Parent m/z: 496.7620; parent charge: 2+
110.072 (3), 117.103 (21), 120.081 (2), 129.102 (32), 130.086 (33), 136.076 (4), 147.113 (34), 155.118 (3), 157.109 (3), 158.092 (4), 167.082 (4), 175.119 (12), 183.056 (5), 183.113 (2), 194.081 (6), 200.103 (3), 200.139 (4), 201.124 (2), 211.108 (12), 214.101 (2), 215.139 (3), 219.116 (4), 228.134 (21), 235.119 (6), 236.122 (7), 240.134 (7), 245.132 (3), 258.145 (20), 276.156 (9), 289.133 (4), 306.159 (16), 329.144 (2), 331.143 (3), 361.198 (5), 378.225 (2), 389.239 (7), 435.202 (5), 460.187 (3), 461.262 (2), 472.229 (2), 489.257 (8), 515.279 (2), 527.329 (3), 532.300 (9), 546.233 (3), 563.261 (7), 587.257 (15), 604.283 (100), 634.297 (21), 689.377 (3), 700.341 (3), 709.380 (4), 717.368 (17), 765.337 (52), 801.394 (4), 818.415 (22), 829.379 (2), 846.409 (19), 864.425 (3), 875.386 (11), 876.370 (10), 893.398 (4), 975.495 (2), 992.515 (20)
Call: RGFQDLEK (prob. 0.99)
PTMs: none | Molecular formula: C43H69N13O14 | Calculated mass: 991.5087 Da | Mass error: +0.8 ppm | Intensity explained: 54% | Bond coverage: 5 of 7 | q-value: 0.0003 | Species: Spodoptera frugiperda | Order not shown by the fragments: R1-F3
Peak annotations: 120.081 -> imm F; 129.102 -> y1-18; 130.086 -> y1-17; 147.113 -> y1; 245.132 -> b4(2+); 258.145 -> y2-18; 276.156 -> y2; 361.198 -> b3; 389.239 -> y3; 461.262 -> a4; 472.229 -> b4-17; 489.257 -> b4; 587.257 -> b5-17; 604.283 -> b5; 689.377 -> a6; 700.341 -> b6-17; 717.368 -> b6; 818.415 -> a7; 829.379 -> b7-17; 846.409 -> b7; 992.515 -> prec

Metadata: Species in the dataset: Spodoptera frugiperda and Trichoplusia ni. Sample details: strain: Sf21; material: cells; extract: tryptic peptides, high pH reversed-phase prefractionated; method: MaxQuant Andromeda peak list, HCD FTMS. The digestion used trypsin. Where isotope peaks gave a fragment's charge, it was converted to its singly charged m/z.